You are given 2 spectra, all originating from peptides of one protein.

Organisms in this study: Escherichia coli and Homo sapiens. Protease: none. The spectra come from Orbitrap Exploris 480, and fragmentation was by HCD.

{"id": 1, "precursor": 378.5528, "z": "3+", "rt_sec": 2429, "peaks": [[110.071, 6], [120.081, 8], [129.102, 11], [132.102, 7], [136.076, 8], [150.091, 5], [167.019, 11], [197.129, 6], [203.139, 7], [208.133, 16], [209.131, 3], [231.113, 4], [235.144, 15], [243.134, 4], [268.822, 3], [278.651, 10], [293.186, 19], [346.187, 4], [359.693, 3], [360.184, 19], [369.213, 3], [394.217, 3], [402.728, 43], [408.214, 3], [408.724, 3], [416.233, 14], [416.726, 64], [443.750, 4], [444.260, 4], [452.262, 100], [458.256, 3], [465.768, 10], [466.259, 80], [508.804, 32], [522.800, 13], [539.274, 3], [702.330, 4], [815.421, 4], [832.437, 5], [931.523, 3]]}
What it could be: {"RENRYIVLA": "firm"}
Fragment ions: {"b7++": 466.259, "b6++": 416.726, "b5++": 360.184, "b8++": 522.800, "b4++": 278.651, "imm Y": 136.076, "y2": 203.139, "b6": 832.437, "b5-NH3": 702.330, "b6-NH3": 815.421, "b7": 931.523, "b6-NH3++": 408.214, "b4-NH3": 539.274}

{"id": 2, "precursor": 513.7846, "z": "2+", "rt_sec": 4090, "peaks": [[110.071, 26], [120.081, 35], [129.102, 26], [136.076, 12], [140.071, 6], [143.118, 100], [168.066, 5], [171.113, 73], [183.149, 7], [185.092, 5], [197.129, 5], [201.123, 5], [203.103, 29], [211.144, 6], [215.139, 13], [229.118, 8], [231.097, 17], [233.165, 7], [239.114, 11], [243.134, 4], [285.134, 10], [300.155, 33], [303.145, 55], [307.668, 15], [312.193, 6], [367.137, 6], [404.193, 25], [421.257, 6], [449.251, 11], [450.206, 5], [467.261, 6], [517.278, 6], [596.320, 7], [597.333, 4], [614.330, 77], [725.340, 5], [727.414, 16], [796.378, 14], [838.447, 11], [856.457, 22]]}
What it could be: {"AVELPLTHF": "firm"}
Fragment ions: {"a2": 143.118, "y5": 614.330, "b2": 171.113, "y2": 303.145, "imm F": 120.081, "b3": 300.155, "imm H": 110.071, "y3": 404.193, "y7": 856.457, "y6": 727.414, "y5++": 307.668, "int LT": 215.139, "int TH": 239.114, "int PLTH": 449.251, "y7-H2O": 838.447, "y2-H2O": 285.134, "int VE": 229.118, "int LP-CO": 183.149, "y5-H2O": 596.320, "int LP": 211.144, "int PLT": 312.193, "y4": 517.278, "int LT-H2O": 197.129, "int VE-CO": 201.123, "int EL": 243.134}

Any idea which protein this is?
26S proteasome regulatory subunit 6B (PSMC4, P43686, Homo sapiens).

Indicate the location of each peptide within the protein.
AVELPLTHF (180-188), RENRYIVLA (388-396).

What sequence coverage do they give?
Residue count: 18 covered of 418 total (4%).